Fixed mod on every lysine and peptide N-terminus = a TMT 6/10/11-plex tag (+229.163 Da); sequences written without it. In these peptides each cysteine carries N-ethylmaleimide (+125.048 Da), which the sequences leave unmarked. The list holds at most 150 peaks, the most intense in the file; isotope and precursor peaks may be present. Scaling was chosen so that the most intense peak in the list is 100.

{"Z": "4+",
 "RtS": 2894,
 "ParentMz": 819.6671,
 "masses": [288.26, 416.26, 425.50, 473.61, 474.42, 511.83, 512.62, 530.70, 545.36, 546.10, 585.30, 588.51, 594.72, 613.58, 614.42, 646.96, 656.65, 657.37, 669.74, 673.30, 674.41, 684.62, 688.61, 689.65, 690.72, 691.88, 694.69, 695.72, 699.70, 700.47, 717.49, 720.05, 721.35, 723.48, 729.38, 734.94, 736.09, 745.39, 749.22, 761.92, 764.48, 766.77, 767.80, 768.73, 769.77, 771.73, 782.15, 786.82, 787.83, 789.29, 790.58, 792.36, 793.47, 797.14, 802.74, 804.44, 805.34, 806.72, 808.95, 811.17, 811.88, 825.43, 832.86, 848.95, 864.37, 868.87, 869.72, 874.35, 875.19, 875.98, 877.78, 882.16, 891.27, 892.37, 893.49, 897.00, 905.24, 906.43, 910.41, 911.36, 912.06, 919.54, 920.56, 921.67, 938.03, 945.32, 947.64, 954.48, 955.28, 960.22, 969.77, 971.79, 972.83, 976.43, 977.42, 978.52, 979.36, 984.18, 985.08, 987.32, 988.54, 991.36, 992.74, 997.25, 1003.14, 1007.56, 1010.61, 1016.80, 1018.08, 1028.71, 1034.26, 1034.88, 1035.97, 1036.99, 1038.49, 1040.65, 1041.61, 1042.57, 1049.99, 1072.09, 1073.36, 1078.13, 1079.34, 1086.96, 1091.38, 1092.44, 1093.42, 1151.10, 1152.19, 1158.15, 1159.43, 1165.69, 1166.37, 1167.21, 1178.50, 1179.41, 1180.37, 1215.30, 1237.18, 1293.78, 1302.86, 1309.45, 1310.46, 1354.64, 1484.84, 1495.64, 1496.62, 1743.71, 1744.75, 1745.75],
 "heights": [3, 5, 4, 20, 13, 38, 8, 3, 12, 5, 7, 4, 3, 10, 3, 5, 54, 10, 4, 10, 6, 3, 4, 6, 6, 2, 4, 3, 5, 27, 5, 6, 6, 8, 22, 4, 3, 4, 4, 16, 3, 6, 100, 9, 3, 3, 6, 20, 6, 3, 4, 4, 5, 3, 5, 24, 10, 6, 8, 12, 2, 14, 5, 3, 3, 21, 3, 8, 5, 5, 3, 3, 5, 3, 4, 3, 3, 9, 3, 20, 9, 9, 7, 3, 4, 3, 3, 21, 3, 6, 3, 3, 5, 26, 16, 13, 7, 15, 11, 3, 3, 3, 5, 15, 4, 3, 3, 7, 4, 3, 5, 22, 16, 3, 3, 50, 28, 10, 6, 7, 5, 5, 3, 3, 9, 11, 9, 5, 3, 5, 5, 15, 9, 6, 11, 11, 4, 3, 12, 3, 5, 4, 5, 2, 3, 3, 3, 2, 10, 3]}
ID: LMKDNKDTFGEMSDGDMQEQLR, secure, 99%
Formula: C129[13C]12H230N33[15N]3O46S3
Precursor mass error: +4.6 ppm
Share of listed intensity explained: 45%
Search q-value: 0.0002
Protein: Matrix-remodeling-associated protein 7 (Mxra7, Q9CZH7)
Protein positions: 153-174
Protein's organism: Mus musculus
Peak annotations: 767.80 -> b14+++, 656.65 -> b11+++, 1040.65 -> b12-H2O++, 511.83 -> b7+++, 700.47 -> b12+++ or b6-H2O++, 976.43 -> y8, 804.44 -> y6, 729.38 -> b13+++, 1034.88 -> b21+++, 954.48 -> b19+++, 911.36 -> b18+++, 786.82 -> b15+++, 977.42 -> y8 isotope, 1165.69 -> y18++, 997.25 -> b20+++, 984.18 -> b11++, 545.36 -> y4, 1178.50 -> y10, 805.34 -> y6 isotope, 673.30 -> y5, 1091.38 -> y9, 919.54 -> y7, 920.56 -> y7 isotope, 416.26 -> y3, 1309.45 -> y11, 1495.64 -> y13, 1496.62 -> y13 isotope, 288.26 -> y2, 1743.71 -> y15

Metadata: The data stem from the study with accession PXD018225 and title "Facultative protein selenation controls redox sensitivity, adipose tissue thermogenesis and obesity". The sample originates from Mus musculus. Peptides were generated by digestion with trypsin. Recorded with CID fragmentation (instrument: LTQ Orbitrap Velos). Low-resolution MS/MS; allow 0.5 m/z on fragment masses.